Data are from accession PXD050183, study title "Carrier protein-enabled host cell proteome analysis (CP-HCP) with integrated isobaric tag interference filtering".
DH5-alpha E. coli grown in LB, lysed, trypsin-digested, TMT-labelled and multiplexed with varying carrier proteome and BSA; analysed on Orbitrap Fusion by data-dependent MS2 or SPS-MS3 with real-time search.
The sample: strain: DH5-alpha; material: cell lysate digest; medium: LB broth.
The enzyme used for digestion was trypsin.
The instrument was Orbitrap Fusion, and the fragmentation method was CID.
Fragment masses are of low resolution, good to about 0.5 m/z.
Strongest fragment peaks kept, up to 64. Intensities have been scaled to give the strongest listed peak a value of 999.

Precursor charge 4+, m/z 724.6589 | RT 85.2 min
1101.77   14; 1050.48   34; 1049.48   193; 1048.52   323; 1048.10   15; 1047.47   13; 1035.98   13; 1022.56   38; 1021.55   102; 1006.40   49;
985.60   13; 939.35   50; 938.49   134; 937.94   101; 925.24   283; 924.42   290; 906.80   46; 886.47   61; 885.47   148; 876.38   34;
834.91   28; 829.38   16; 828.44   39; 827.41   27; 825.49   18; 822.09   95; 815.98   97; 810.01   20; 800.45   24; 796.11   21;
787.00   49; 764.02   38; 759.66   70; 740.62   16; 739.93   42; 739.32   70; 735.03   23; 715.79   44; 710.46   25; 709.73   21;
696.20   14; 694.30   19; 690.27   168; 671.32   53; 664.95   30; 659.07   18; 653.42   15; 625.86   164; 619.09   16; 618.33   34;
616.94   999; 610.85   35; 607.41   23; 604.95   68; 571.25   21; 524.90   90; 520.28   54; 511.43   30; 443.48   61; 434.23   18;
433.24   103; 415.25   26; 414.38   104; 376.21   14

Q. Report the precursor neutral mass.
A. Multiplying (m/z − 1.00728) by 4 gives a neutral mass of 2894.606 Da.

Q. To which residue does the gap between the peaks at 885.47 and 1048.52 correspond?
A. Taking the difference yields 163.05, in agreement with tyrosine (Y), residue mass 163.06.

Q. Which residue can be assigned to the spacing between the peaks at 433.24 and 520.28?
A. The residue matching the gap of 87.04 is serine (S), residue mass 87.03.

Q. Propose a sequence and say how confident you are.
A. {"(+229.16)-EAVADIGYPC(+57.02)IVK(+229.16)PVMSSSGK(+229.16)": "99%"}

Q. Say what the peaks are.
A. 433.24 = y2, 434.23 = y2 isotope, 520.28 = y3, 607.41 = y4, 616.94 = y13(3+), 690.27 = y15(3+) or y9(2+), 739.32 = y10(2+), 796.11 = y11(2+), 800.45 = a6, 828.44 = b6, 829.38 = b6 isotope, 885.47 = b7, 886.47 = b7 isotope, 924.42 = y7, 938.49 = b13(2+), 1021.55 = y8, 1022.56 = y8 isotope, 1048.52 = b8, 1049.48 = b8 isotope

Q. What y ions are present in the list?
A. y2, y3, y4, y7, y8, y10, y11 and y13.

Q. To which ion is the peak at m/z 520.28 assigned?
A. m/z 520.28 = y3; the last 3 residues (SGK), charge 1+.

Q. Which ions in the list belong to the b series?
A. b6, b7, b8 and b13.

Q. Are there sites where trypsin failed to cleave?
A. None present.